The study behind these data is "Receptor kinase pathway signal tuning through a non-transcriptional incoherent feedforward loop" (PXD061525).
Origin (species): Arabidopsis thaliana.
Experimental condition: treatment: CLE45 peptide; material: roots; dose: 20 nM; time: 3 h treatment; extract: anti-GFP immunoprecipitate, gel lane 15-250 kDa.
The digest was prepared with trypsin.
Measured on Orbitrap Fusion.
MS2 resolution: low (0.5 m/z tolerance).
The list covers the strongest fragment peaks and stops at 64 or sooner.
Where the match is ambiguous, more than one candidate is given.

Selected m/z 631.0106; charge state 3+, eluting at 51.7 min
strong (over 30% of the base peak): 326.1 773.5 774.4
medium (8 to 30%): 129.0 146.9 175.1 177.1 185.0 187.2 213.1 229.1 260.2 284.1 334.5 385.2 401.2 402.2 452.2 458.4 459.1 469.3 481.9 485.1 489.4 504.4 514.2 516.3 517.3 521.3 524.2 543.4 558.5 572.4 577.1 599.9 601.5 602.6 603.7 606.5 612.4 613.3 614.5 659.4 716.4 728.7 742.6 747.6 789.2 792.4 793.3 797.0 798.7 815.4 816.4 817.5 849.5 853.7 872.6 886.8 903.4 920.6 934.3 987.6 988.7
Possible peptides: {"GFEGLTSLVDVGGGIGATLK": 0.99}
Modified residues: none
Formula: C84H139N21O28
Calculated mass: 1890.0098 Da
Precursor error: +0.1 ppm
Matched intensity: 32%
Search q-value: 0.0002
Fragment assignments: {"a2": 177.1, "b2-H2O": 187.2, "y2": 260.2, "y5": 489.4, "y6": 602.6, "y7": 659.4, "y8": 716.4, "y9": 773.5, "y9 13C": 774.4, "y10": 872.6, "y11": 987.6, "y11 13C": 988.7}